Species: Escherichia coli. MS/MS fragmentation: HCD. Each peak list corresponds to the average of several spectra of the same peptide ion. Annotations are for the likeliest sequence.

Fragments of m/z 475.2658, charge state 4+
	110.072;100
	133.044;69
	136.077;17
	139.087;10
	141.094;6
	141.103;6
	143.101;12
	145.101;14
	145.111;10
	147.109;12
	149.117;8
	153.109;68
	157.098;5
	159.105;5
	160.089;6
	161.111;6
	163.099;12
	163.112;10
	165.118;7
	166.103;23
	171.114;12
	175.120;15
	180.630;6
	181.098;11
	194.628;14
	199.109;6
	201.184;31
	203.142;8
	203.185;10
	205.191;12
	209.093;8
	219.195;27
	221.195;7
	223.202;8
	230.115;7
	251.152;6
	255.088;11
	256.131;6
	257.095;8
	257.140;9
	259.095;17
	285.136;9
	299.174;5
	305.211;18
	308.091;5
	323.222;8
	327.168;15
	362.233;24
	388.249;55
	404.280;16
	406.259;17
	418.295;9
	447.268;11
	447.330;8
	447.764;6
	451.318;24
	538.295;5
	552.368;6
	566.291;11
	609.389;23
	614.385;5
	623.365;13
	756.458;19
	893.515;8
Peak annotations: Imm-H 110.072; Imm-C(cam) 133.044; internal TGA 230.115; internal PTG 256.131; whole tag 305.211; internal PTGA 327.168; b1 406.259; y5 2+ 447.268; y5 2+ isotope 447.764; y1 451.318; a2 538.295; y2 552.368; b2 566.291; y3 609.389; y4 756.458; y5 893.515
Best hit: [iTRAQ8plex]-TC[Carbamidomethyl]PTGAIHFGTK[iTRAQ8plex]
How sure: 99%
Mods: an iTRAQ 8-plex tag on the N-terminus, carbamidomethylation on C2 and an iTRAQ 8-plex tag on K12
Calculated mass: 1897.0341 Da
Bond coverage: 7 of 11
Order taken from the database: P3-I7